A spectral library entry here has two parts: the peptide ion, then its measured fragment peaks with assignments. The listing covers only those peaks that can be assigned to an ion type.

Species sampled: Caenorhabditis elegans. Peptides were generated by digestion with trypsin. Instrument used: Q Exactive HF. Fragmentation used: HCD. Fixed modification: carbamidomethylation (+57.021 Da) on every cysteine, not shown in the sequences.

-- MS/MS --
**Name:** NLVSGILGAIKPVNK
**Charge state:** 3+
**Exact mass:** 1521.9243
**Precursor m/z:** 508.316
m/z & intensité & attribution \\
939.600 & 18 & y9 \\
826.515 & 37 & y8 \\
769.494 & 6 & y7 \\
698.453 & 8 & y6 \\
648.408 & 6 & y13²⁺ \\
598.872 & 11 & y12²⁺ \\
585.374 & 13 & y5 \\
555.352 & 3 & y11²⁺ \\
470.301 & 13 & y9²⁺ \\
457.277 & 33 & y4 \\
440.248 & 2 & y4-NH3 \\
413.760 & 7 & y8²⁺ \\
371.227 & 6 & SGIL internal \\
357.213 & 6 & LVSG internal \\
355.235 & 2 & ILGA internal \\
327.202 & 11 & b3 \\
325.223 & 3 & KPV internal \\
311.174 & 2 & PVN internal \\
261.155 & 8 & y2 \\
258.145 & 25 & SGI internal \\
244.129 & 12 & y2-NH3 \\
242.186 & 2 & IK internal \\
242.150 & 7 & LGA internal \\
228.134 & 35 & b2 \\
200.139 & 100 & a2 \\
187.108 & 3 & VS internal \\
171.113 & 5 & GI internal \\
147.113 & 6 & y1 \\
143.118 & 9 & GI-CO internal \\
130.086 & 3 & y1-NH3 \\
129.102 & 19 & y1-H2O \\
Assignment confidence: 99%

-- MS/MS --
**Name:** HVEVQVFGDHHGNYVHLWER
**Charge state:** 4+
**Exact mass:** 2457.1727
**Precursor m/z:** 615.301
m/z & intensité & attribution \\
1173.582 & 31 & y9 \\
1011.481 & 20 & b9 \\
985.474 & 8 & y7-NH3 \\
933.438 & 11 & y15²⁺ \\
883.909 & 33 & y14²⁺ \\
874.900 & 9 & y14-H2O²⁺ \\
859.910 & 12 & b15²⁺ \\
839.449 & 23 & b7 \\
810.376 & 29 & b14²⁺ \\
740.384 & 77 & y5 \\
728.836 & 10 & b13²⁺ \\
724.352 & 26 & y11²⁺ \\
692.372 & 27 & b6 \\
655.823 & 27 & y10²⁺ \\
611.048 & 7 & p-NH3⁴⁺ \\
603.326 & 66 & y4 \\
593.303 & 49 & b5 \\
587.296 & 11 & y9²⁺ \\
490.240 & 46 & y3 \\
465.244 & 29 & b4 \\
437.554 & 6 & y10³⁺ \\
370.696 & 41 & y5²⁺ \\
366.175 & 12 & b3 \\
357.177 & 7 & EVQ internal \\
348.165 & 22 & b3-H2O \\
339.167 & 10 & EVQ-H2O internal \\
304.161 & 10 & y2 \\
251.151 & 26 & HL internal \\
237.134 & 80 & b2 \\
229.118 & 28 & VE internal \\
228.135 & 6 & VQ internal \\
223.155 & 12 & HL-CO internal \\
211.108 & 9 & VE-H2O internal \\
209.140 & 100 & a2 \\
201.124 & 43 & VE-CO internal \\
200.139 & 8 & VQ-CO internal \\
175.119 & 42 & y1 \\
Assignment confidence: 99%